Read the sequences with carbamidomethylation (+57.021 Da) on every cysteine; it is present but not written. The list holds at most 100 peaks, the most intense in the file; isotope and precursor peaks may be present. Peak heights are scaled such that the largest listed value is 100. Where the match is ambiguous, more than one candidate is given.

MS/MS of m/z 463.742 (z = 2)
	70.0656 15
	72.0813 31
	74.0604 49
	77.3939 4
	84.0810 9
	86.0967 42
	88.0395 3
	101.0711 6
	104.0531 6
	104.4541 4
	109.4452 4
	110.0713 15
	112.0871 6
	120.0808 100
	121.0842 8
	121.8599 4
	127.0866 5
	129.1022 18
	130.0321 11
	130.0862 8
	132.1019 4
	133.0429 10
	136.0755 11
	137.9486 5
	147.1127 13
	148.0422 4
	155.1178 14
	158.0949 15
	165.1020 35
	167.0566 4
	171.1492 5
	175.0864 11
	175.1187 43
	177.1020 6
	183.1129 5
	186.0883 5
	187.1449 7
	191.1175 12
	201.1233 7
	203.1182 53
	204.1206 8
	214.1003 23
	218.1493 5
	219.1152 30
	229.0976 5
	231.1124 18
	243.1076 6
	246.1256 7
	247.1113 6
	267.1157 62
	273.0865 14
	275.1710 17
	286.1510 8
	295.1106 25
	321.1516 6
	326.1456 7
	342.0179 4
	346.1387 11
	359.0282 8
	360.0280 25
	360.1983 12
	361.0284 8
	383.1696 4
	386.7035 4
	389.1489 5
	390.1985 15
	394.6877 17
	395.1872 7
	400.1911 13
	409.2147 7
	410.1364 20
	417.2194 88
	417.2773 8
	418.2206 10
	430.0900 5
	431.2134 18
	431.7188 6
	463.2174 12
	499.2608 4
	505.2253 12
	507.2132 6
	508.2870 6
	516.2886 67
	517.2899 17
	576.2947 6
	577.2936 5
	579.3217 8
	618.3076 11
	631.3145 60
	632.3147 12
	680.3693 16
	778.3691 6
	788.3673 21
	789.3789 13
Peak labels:
ion	m/z
y1	175.12
y3	409.21
y4	508.29
y5	579.32
y6	680.37
b2	247.11
y1-NH3	158.09
y2-NH3	321.15
b2-CH4SO	183.11
b2-H2O	229.10
a2	219.12
imm(V)	72.08
imm(T)	74.06
imm(M)	104.05
imm(R-NH3)	112.09
imm(Y)	136.08
Putative IDs:
* M[Oxidation]VTAVAYR 0.80
Neutral mass: 925.469 Da

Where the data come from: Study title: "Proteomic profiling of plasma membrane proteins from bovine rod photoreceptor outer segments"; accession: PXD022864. Organisms in this study: Bos taurus and Mus musculus. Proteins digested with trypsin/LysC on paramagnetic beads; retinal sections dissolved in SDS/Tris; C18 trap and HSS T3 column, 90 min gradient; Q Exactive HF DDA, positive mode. Conditions of this sample: material: retina serial section; section number: 3. Proteins were subjected to digestion with trypsin. Peptides were fragmented with HCD and the spectra were recorded on Q Exactive HF.